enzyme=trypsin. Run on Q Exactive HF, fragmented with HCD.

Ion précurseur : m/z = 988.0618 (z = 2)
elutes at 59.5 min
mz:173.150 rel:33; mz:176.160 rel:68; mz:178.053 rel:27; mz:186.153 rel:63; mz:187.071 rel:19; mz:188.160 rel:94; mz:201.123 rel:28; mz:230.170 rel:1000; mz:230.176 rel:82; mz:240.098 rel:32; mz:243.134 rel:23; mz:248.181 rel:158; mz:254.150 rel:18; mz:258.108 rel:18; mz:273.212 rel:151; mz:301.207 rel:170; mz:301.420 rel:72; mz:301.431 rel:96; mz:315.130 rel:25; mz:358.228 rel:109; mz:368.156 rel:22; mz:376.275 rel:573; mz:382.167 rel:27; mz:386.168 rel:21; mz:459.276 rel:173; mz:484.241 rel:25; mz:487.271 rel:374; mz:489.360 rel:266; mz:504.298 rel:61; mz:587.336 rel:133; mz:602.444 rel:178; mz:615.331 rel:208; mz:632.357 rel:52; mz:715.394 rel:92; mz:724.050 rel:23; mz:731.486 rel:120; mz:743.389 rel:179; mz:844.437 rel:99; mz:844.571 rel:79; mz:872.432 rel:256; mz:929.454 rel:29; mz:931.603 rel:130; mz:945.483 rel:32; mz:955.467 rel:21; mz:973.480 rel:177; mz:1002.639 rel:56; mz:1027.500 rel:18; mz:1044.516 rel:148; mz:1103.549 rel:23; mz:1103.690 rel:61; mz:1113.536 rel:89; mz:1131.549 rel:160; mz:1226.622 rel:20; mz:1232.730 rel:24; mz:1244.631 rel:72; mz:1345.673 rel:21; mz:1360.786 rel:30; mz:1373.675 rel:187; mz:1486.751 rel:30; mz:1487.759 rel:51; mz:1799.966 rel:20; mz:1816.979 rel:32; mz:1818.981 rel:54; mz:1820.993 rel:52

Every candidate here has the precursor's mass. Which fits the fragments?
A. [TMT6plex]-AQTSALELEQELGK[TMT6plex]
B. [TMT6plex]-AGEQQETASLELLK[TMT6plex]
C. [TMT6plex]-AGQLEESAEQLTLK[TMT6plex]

B; [TMT6plex]-AGEQQETASLELLK[TMT6plex].

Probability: 99%
Peak assignments:
  187.07 int(GE)
  201.12 int(SL)
  230.17 intact tag
  240.10 int(EQ-H2O)
  243.13 int(LE)
  258.11 int(EQ)
  273.21 a1
  301.21 b1
  315.13 int(GEQ)
  358.23 b2
  368.16 int(EQQ-H2O)
  376.28 y1
  386.17 int(EQQ)
  459.28 a3
  487.27 b3
  489.36 y2
  587.34 a4
  602.44 y3
  615.33 b4
  715.39 a5
  731.49 y4
  743.39 b5
  844.44 a6
  844.57 y5
  872.43 b6
  931.60 y6
  945.48 a7
  955.47 b7-H2O
  973.48 b7
  1002.64 y7
  1044.52 b8
  1103.55 a9
  1103.69 y8
  1113.54 b9-H2O
  1131.55 b9
  1226.62 b10-H2O
  1232.73 y9
  1244.63 b10
  1345.67 a11
  1360.79 y10
  1373.68 b11
  1486.75 b12
  1487.76 b12 13C